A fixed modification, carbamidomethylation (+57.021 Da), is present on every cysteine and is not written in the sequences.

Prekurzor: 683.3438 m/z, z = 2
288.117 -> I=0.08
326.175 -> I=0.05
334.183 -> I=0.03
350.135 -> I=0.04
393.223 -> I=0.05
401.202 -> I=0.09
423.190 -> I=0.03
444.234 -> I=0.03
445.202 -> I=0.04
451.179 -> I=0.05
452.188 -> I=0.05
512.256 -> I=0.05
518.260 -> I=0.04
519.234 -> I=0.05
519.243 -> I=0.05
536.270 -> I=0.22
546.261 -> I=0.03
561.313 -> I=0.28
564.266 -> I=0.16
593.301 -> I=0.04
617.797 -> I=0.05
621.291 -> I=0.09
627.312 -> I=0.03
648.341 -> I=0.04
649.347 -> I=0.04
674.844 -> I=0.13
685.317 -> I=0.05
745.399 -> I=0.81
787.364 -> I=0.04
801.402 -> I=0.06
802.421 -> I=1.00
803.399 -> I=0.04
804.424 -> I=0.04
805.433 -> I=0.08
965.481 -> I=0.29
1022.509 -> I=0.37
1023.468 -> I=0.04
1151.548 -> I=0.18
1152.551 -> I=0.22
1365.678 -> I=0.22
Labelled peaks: y(8) (802.421), y(7) (745.399), y(10) (1022.509), y(9) (965.481), y(5) (561.313), a(5) (536.270), y(11)+i (1152.551), prec (1365.678), y(11) (1151.548), b(5) (564.266), b(6) (621.291), b(4) (401.202), internal TEG (288.117), y(3) (393.223), internal TEGY (451.179), y(12)-H2O²⁺ (617.797), internal EGY (350.135), y(6) (648.341), b(8)-H2O (787.364)
Proposed sequence: LTEGYGPSPAAFR (near certain, 99%)
Modified residues: none; Chemical formula: C62H92N16O19; Calculated mass: 1364.6725 Da; Explained intensity: 81%; Bonds covered: 8 of 12; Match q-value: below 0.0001; Order taken from the database: L1-T2, P9-A10, A11-R13

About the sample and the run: Source species: Caulobacter vibrioides NA1000. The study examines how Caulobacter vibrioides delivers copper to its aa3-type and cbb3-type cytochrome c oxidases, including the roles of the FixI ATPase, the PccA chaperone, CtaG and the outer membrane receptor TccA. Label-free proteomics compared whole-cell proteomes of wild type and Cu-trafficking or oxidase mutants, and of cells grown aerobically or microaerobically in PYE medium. Sample details: strain: NA1000; material: whole cells. The digesting enzyme was trypsin. MS used: timsTOF Pro.